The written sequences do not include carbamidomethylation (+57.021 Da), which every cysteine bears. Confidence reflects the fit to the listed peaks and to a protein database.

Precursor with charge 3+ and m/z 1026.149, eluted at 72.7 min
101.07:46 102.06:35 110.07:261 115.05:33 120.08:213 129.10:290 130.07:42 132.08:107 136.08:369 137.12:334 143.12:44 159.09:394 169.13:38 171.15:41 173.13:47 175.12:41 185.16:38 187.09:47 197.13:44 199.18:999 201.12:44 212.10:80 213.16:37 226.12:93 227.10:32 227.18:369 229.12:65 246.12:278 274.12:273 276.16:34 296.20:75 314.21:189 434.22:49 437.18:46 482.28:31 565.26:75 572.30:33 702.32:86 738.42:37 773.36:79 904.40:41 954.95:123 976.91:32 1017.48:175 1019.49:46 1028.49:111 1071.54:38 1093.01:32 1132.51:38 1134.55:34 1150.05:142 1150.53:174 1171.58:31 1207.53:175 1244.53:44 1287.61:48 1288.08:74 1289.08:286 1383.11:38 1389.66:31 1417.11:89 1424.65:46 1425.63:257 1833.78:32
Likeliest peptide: LISWYDNEFGYSN(+0.98)RVVDLMAHMASKE - 99%
Mods: deamidation on N13
Calculated mass: 3075.4106 Da
Cleavages seen: 16 of 25
Protein match: Glyceraldehyde-3-phosphate dehydrogenase (GAPDH, P04406)
Protein's organism: Homo sapiens
Neutral mass: 3075.425 Da
What each peak is: 102.06 is immonium E; 110.07 is immonium H; 120.08 is immonium F; 136.08 is immonium Y; 159.09 is immonium W; 173.13 is internal-IS-CO; 199.18 is a2; 201.12 is internal-IS; 227.18 is b2; 229.12 is internal-DL; 246.12 is internal-SW-CO; 274.12 is internal-SW; 276.16 is y2; 296.20 is b3-H2O; 314.21 is b3; 434.22 is y4; 437.18 is internal-SWY; 482.28 is b4-H2O; 565.26 is y5; 702.32 is y6; 773.36 is y7; 904.40 is y8; 954.95 is y17^2; 1017.48 is y9; 1019.49 is y18-H2O^2; 1028.49 is y18^2; 1093.01 is y19^2; 1132.51 is y10; 1150.05 is y20^2; 1150.53 is b9-H2O; 1207.53 is y21^2; 1289.08 is y22^2; 1417.11 is y24-NH3^2; 1425.63 is y24^2

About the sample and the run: The analysed material came from Homo sapiens. The sample: material: cell lysate; method: SILAC, Q Exactive; silac pair: MCF-10A vs MCF-7. Fragmentation | HCD.